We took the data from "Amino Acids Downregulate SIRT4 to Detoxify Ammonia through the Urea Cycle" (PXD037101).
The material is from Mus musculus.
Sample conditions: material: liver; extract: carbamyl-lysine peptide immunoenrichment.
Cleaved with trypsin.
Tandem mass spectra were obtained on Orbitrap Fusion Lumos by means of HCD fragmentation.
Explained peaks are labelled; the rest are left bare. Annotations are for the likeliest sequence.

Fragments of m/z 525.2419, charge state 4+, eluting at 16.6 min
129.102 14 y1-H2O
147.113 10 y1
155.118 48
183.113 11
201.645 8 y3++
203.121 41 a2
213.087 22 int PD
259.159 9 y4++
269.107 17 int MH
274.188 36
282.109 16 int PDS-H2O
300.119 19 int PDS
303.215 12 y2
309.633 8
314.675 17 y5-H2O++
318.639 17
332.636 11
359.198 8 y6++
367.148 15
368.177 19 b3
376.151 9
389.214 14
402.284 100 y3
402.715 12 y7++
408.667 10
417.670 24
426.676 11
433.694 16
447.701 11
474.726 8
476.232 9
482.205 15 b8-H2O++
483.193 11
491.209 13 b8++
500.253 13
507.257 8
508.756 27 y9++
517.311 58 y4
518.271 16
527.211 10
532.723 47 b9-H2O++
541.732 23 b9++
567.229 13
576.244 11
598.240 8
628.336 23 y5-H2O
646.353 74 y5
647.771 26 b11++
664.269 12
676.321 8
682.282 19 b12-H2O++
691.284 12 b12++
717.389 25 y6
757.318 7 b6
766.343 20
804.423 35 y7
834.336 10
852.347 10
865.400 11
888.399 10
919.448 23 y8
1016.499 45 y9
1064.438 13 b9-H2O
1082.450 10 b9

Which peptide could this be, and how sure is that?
{"VMHTQC(cam)HSTPDSAEDVRK": "confident"}

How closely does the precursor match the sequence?
Compared with the calculated m/z (525.2415), the error amounts to +0.8 ppm.